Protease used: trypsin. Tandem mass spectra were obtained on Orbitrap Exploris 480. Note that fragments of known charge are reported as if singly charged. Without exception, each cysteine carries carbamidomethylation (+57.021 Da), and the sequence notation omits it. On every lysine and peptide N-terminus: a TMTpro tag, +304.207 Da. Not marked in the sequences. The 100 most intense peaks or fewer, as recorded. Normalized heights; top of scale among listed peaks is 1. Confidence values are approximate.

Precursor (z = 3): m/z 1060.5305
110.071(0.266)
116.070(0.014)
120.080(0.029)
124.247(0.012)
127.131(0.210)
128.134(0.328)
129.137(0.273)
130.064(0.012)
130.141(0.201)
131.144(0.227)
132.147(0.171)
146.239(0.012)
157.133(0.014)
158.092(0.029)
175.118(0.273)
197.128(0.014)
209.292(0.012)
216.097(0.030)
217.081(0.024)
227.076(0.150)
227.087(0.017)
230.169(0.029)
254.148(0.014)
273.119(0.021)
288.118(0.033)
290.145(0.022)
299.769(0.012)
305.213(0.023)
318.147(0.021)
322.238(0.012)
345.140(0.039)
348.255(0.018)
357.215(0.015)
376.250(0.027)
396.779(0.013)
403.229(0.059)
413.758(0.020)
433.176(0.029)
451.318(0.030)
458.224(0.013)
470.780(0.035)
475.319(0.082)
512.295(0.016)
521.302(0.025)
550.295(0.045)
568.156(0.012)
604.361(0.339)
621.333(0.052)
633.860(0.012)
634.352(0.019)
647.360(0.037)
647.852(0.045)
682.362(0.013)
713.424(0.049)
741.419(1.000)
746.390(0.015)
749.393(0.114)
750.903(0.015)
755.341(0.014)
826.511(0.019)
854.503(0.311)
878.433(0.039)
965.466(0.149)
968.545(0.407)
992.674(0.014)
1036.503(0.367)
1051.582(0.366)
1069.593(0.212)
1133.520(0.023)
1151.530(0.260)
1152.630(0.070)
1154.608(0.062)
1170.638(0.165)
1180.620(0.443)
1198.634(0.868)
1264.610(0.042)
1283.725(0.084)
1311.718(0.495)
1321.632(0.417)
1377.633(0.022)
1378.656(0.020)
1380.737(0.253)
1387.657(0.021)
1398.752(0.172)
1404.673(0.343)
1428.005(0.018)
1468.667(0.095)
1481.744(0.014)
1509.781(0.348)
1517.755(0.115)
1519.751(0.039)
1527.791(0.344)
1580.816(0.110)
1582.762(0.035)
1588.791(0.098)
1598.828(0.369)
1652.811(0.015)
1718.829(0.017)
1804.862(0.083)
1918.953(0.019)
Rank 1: AVEHINTEISEAIM[Oxidation]GLDASEQAFLDR
Estimated confidence: 0.99
Formula: C130[13C]7H220N34[15N]2O48S
Calculated monoisotopic mass: 3178.5777 Da
Mass error: -2.5 ppm
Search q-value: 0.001
Order not shown by the fragments: none
Peaks accounted for:
mz,ion
110.071,immonium H
120.080,immonium F
127.131,reporter
128.134,reporter
129.137,reporter
130.141,reporter
131.144,reporter
132.147,reporter
158.092,y(1)-NH3+
175.118,y(1)+
216.097,internal NT
217.081,internal SE
273.119,y(2)-NH3+
288.118,internal SEA
290.145,y(2)+
305.213,whole tag
318.147,internal IM[Oxidation]G
345.140,internal NTE
348.255,a(1)+
376.250,b(1)+
403.229,y(3)+
433.176,internal M[Oxidation]GLD
458.224,internal INTE
475.319,b(2)+
550.295,y(4)+
604.361,b(3)+
621.333,y(5)+
647.360,b(9)-H2O++
647.852,b(9)-NH3++
713.424,a(4)+
741.419,b(4)+
749.393,y(6)+
826.511,a(5)+
854.503,b(5)+
878.433,y(7)+
965.466,y(8)+
968.545,b(6)+
1036.503,y(9)+
1051.582,b(7)-H2O+
1069.593,b(7)+
1133.520,y(10)-H2O+
1151.530,y(10)+
1170.638,a(8)+
1180.620,b(8)-H2O+
1198.634,b(8)+
1264.610,y(11)+
1283.725,a(9)+
1311.718,b(9)+
1321.632,y(12)+
1380.737,b(10)-H2O+
1398.752,b(10)+
1404.673,y(13)-CH4SO+
1468.667,y(13)+
1509.781,b(11)-H2O+
1517.755,y(14)-CH4SO+
1527.791,b(11)+
1580.816,b(12)-H2O+
1588.791,y(15)-CH4SO+
1598.828,b(12)+
1804.862,y(17)-CH4SO+